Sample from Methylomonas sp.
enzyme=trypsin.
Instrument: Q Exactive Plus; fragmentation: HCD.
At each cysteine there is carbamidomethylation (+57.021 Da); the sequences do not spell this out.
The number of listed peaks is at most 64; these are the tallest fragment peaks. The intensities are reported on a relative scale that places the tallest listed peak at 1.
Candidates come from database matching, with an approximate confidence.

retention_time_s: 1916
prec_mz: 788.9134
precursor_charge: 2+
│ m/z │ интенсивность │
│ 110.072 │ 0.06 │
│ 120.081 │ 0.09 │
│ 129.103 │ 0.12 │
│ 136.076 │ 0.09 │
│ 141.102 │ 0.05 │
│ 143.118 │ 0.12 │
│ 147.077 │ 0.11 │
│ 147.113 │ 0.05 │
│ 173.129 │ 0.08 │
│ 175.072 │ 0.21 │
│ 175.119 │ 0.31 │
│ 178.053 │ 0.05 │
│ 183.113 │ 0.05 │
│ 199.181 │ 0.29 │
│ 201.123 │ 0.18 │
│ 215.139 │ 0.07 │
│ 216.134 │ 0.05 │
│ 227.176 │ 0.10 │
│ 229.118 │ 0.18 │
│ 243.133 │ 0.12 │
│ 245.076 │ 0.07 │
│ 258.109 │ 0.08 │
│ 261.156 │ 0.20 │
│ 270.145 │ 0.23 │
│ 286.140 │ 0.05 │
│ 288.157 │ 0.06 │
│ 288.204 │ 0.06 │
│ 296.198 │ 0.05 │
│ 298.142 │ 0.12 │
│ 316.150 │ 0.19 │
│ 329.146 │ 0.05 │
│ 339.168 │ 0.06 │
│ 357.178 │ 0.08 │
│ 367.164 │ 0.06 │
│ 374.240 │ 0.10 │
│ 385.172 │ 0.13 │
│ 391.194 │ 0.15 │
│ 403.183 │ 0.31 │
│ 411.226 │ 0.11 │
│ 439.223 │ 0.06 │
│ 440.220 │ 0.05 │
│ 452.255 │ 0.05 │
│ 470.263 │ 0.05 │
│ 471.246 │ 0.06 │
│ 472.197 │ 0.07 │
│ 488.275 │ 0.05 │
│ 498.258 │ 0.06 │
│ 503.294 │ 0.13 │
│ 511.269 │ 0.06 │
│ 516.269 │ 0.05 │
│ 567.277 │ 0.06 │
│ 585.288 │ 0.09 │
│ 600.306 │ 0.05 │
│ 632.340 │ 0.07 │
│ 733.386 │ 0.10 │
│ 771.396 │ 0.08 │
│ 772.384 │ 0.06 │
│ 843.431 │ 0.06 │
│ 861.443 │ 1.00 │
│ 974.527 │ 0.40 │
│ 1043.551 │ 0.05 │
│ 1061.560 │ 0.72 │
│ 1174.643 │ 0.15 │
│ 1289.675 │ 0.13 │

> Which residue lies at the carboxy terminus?
It is arginine (R).

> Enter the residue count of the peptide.
Residue count: 15.

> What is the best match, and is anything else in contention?
1. SSLDLSIAGTENTLR - 0.99

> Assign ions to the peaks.
ion	m/z
a2	147.077
internal-SL-CO	173.129
b2	175.072
y1	175.119
internal-SL-H2O	183.113
internal-SL	201.123
internal-TL	215.139
internal-LD	229.118
b3-H2O	270.145
b3	288.157
y2	288.204
internal-SLD-H2O	298.142
internal-SLD	316.150
b4-H2O	385.172
b4	403.183
a5	488.275
b5-H2O	498.258
y4	503.294
b5	516.269
b6-H2O	585.288
y5	632.340
y6	733.386
y8-H2O	843.431
y8	861.443
y9	974.527
y10-H2O	1043.551
y10	1061.560
y11	1174.643
y12	1289.675

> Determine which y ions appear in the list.
y1, y2, y4, y5, y6, y8, y9, y10, y11 and y12.

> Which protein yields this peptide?
Energy transducer TonB (A1507_16780, A0A177N6S6, Methylomonas koyamae), residues 235 to 249 (not unique: other genes encoding it, 1).

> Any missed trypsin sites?
No, none.

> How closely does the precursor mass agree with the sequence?
m/z calculated: 788.9125. Resulting error: +1.2 ppm.